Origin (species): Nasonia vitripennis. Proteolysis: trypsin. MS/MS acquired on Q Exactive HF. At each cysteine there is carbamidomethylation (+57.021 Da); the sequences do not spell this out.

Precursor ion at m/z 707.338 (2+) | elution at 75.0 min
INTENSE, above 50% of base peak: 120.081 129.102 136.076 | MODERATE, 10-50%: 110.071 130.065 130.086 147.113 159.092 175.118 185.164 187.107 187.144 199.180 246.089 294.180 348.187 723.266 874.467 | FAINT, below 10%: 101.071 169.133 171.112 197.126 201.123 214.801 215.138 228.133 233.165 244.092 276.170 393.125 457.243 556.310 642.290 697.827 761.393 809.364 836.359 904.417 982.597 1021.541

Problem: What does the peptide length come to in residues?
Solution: The peptide has 11 residues.

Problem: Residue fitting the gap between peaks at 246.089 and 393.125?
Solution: gap=147.036; residue=methionine (M) with oxidation; residue mass=147.035

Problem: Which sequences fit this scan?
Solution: MNM(ox)FINWINSK
Match probability: 99%
Other possibilities: nothing close

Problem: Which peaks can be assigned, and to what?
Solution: {"y(1)+": 147.113, "y(3)+": 348.187, "y(6)+": 761.393, "y(8)+": 1021.541, "b(2)+": 246.089, "b(3)+": 393.125, "y(1)-H2O+": 129.102, "y(1)-NH3+": 130.086, "imm F": 120.081, "imm W": 159.092}